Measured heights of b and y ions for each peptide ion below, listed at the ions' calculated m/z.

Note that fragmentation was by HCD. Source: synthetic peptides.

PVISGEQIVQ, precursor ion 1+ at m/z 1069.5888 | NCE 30
711.367: 100 b7
824.451: 66 b8
583.309: 37 b6
197.128: 32 b2
310.213: 26 b3
923.520: 22 b9
397.245: 15 b4
147.076: 12 y1
246.145: 11 y2
454.266: 6 b5

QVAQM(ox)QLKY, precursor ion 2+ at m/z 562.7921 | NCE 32
310.176: 100 y2
897.450: 67 y7
182.081: 44 y1
698.354: 38 y5
228.134: 24 b2
299.171: 18 b3
826.413: 16 y6
423.260: 15 y3
472.255: 12 b8 2+
551.319: 12 y4
574.265: 12 b5
449.229: 7 y7 2+
702.324: 6 b6
996.518: 6 y8
413.710: 5 y6 2+
427.230: 3 b4

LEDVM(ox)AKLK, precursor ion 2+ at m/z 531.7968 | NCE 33
820.460: 100 y7
147.113: 66 y1
243.134: 57 b2
949.502: 48 y8
358.161: 41 b3
606.364: 36 y5
705.433: 26 y6
459.329: 22 y4
260.197: 16 y2
388.292: 15 y3
475.255: 15 y8 2+
410.733: 11 y7 2+
803.397: 11 b7
916.481: 10 b8
353.220: 7 y6 2+
457.229: 4 b4
303.686: 2 y5 2+

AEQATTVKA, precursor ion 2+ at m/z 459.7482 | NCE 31
218.150: 100 y2
201.087: 96 b2
718.409: 75 y7
590.351: 59 y6
519.314: 50 y5
317.218: 34 y3
329.146: 32 b3
418.266: 32 y4
359.708: 9 y7 2+

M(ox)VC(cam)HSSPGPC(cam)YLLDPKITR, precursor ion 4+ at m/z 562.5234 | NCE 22
510.610: 100 y13 3+
307.703: 79 y5 2+
765.411: 44 y13 2+
718.265: 40 b6
688.374: 38 y11 2+
459.252: 35 y11 3+
716.884: 23 y12 2+
559.832: 19 y9 2+
359.636: 18 b6 2+
872.339: 18 b8
436.673: 17 b8 2+
667.661: 17 y17 3+
639.847: 11 y10 2+
646.746: 6 b11 2+
614.398: 5 y5
703.289: 5 b12 2+
817.344: 5 b14 2+
247.111: 4 b2
478.300: 4 y8 2+
539.620: 4 y14 3+
565.215: 4 b10 2+
700.684: 4 y18 3+
421.758: 3 y7 2+
175.119: 2 y1
389.251: 2 y3
408.162: 2 b7 2+
614.317: 2 y16 3+
631.233: 2 b5
842.509: 2 y7
316.120: 1 b5 2+
852.443: 1 y15 2+

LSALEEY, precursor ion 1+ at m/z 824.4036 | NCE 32
272.160: 100 b3
182.081: 62 y1
201.123: 23 b2
385.245: 19 b4
514.287: 19 b5
311.124: 17 y2
440.166: 10 y3

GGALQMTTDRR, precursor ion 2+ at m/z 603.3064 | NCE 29
331.220: 100 y2
175.119: 35 y1
299.171: 20 b4
875.393: 20 b9
186.087: 19 b3
1031.494: 12 b10
510.766: 11 y8 2+
558.270: 11 b6
427.230: 10 b5
454.224: 10 y7 2+
648.342: 8 y5
779.383: 8 y6
659.318: 7 b7
546.285: 3 y9 2+
574.796: 3 y10 2+
907.441: 3 y7
390.195: 2 y6 2+
547.295: 2 y4

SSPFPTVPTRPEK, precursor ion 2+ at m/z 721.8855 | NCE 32
1024.579: 100 y9
727.410: 64 y6
512.793: 40 y9 2+
927.526: 13 y8
826.478: 11 y7
634.854: 10 y11 2+
1171.647: 9 y10
272.124: 7 b3
586.327: 5 y10 2+
419.193: 4 b4
1268.700: 4 y11
175.071: 2 b2
364.208: 2 y6 2+
373.208: 2 y3
413.743: 2 y7 2+
678.370: 2 y12 2+
630.357: 1 y5